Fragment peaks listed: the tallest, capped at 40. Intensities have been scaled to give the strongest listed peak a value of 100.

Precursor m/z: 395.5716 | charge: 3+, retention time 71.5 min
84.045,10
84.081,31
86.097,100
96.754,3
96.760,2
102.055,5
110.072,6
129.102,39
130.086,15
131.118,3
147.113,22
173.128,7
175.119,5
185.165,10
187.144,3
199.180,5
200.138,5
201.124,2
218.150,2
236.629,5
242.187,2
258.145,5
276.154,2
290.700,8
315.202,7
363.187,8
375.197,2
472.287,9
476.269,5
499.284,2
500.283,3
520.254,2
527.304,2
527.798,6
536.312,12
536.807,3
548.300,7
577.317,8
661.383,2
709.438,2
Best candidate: LQRPLTLSEK
Confidence: 99%
Modified residues: none
Molecular formula: C52H93N15O16
Mass error: +0.4 ppm
Share of listed intensity explained: 77%
Bonds covered: 7 of 9
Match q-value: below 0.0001
Source protein: Aconitate hydratase, mitochondrial (TRIADDRAFT_35443, B3RMW1)
Position in protein: 26-35
Precursor neutral mass: 1183.693 Da
Order not shown by the fragments: R3-L5
Interpreted peaks:
ion	m/z
Imm-E-H2O	84.045
Imm-K-NH3	84.081
Imm-L/I	86.097
Imm-E	102.055
y_1-H2O	129.102
y_1-NH3	130.086
y_1	147.113
int LS-CO	173.128
int LS	201.124
y_2-H2O	258.145
y_2	276.154
y_3	363.187
y_8++	472.287
y_4	476.269
y_9-H2O++	527.304
y_9-NH3++	527.798
y_9++	536.312
y_5	577.317
b_6	709.438

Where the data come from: Sample: Trichoplax sp. H2. Conditions of this sample: material: whole animals. The peptides result from digestion with trypsin. Data were collected with HCD fragmentation on Q Exactive.